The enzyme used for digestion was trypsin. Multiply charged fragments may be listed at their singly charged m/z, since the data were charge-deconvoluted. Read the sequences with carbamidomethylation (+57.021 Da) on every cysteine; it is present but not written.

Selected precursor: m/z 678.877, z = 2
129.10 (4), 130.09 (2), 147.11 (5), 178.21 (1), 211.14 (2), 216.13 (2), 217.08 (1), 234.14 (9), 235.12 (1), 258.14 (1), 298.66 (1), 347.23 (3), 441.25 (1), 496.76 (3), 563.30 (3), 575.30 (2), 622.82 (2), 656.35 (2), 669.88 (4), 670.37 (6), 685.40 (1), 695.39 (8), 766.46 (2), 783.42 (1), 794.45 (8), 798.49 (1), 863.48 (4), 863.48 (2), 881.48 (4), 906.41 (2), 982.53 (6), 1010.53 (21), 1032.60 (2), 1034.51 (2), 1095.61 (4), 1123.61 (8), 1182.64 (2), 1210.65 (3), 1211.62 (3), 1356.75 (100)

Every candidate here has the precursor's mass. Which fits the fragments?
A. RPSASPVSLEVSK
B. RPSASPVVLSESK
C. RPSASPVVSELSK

C fits best.

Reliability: secure, 99%
Fragment matches: 129.10 y1-H2O; 130.09 y1-NH3; 147.11 y1; 216.13 y2-H2O; 217.08 int(SE); 234.14 y2; 298.66 b6(2+); 347.23 y3; 441.25 b9(2+); 496.76 b10-H2O(2+); 563.30 y5; 669.88 precursor-H2O(2+); 670.37 precursor-NH3(2+); 695.39 b7; 766.46 a8; 794.45 b8; 863.48 b9-H2O; 881.48 b9; 982.53 a10; 1010.53 b10; 1095.61 a11; 1123.61 b11; 1182.64 y12-H2O; 1210.65 b12; 1356.75 precursor